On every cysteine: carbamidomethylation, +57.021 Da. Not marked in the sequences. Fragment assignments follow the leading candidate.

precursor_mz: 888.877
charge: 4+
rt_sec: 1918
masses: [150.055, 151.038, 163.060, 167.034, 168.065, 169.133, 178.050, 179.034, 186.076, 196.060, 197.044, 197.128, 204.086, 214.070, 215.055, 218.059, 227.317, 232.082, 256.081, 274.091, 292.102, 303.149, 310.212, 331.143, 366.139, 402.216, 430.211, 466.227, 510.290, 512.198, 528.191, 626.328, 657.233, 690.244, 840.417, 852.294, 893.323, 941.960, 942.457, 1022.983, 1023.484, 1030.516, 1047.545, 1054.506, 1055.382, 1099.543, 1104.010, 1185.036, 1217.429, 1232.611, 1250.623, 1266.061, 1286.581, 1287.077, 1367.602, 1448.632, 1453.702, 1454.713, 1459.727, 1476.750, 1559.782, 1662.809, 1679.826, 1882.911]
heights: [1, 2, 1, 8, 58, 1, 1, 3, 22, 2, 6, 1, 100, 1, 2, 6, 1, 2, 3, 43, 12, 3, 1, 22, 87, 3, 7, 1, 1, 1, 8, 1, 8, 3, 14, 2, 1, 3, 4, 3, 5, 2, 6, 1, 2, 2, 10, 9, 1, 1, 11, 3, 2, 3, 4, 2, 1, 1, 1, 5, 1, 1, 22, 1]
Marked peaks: 168.065 (HexNAc-2H2O oxonium) | 169.133 (int(VP-CO)) | 186.076 (HexNAc-H2O oxonium) | 197.128 (int(VP)) | 204.086 (HexNAc oxonium) | 218.059 (b2) | 274.091 (NeuAc-H2O oxonium) | 292.102 (NeuAc oxonium) | 303.149 (a3) | 310.212 (int(LVP)) | 331.143 (b3) | 366.139 (HexHexNAc oxonium) | 402.216 (a4) | 430.211 (b4) | 510.290 (int(PVLAE)) | 528.191 (Hex2HexNAc oxonium) | 626.328 (b6) | 657.233 (HexHexNAcNeuAc oxonium) | 840.417 (Y1++) | 941.960 (Y2++) | 942.457 (Y2++ M+1) | 1022.983 (Y3++) | 1023.484 (Y3++ M+1) | 1030.516 (y9-NH3) | 1047.545 (y9) | 1104.010 (Y4++) | 1185.036 (Y5++) | 1476.750 (Y0) | 1679.826 (Y1) | 1882.911 (Y2)
Peptide matches:
* CGLVPVLAENYNK carrying about 2076 Da of N-glycan of unsettled composition (90%)

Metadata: Tissue samples come in paired C and N pieces from nine donors (G2–G10), possibly cancer and adjacent normal tissue. Plasma and RB samples were processed in triplicate with additional pretreatment variants (SMSC, RPR). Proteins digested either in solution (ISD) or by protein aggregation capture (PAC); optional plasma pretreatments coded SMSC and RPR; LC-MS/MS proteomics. Recorded for this sample: material: plasma. Proteins were proteolysed with trypsin. Dissociation method: HCD.